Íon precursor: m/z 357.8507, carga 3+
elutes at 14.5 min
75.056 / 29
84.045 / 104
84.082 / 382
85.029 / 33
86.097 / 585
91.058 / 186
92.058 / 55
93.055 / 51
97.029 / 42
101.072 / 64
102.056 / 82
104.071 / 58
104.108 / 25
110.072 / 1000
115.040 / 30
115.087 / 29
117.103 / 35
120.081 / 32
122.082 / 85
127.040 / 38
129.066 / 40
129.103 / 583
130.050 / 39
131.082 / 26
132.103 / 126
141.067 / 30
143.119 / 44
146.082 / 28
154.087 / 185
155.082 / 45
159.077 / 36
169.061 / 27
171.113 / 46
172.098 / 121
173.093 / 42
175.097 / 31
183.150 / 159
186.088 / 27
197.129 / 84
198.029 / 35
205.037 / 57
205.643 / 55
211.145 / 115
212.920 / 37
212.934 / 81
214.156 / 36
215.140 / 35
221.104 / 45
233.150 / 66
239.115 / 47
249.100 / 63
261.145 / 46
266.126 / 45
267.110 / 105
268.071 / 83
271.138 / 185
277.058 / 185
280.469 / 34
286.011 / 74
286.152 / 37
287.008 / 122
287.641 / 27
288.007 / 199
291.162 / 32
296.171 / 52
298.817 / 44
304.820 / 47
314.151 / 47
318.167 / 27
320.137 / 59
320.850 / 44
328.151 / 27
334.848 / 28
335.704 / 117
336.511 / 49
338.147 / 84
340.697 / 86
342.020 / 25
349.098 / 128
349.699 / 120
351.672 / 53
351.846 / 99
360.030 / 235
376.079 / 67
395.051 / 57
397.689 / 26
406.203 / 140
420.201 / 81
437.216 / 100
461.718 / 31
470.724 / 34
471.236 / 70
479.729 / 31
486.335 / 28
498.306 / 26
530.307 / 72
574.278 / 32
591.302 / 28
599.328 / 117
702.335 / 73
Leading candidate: HEAVHQHTL (99%)
Mass error: +4.2 ppm | Explained intensity: 33% | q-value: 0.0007 | Protein match: Protocadherin Fat 1 (FAT1, Q14517) | Species: Homo sapiens | Measured neutral mass: 1070.530 Da | Residues whose order the peaks leave open: H1-E2
Explained peaks:
- 84.045: imm E-H2O
- 86.097: imm L/I
- 101.072: imm Q
- 102.056: imm E
- 110.072: imm H
- 132.103: y1
- 215.140: y2-H2O
- 233.150: y2
- 239.115: a2
- 249.100: b2-H2O
- 267.110: b2
- 287.641: b5^2+
- 318.167: y5^2+
- 320.137: b3-H2O
- 338.147: b3
- 351.672: b6^2+
- 351.846: p-H2O^3+
- 420.201: b7^2+
- 437.216: b4
- 461.718: b8-H2O^2+
- 470.724: b8^2+
- 574.278: b5
- 702.335: b6

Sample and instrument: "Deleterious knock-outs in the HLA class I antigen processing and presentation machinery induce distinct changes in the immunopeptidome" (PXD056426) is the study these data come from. Species sampled: Homo sapiens. No protease digestion was performed before the peptides were measured. How were the spectra acquired? On Q Exactive HF, using HCD.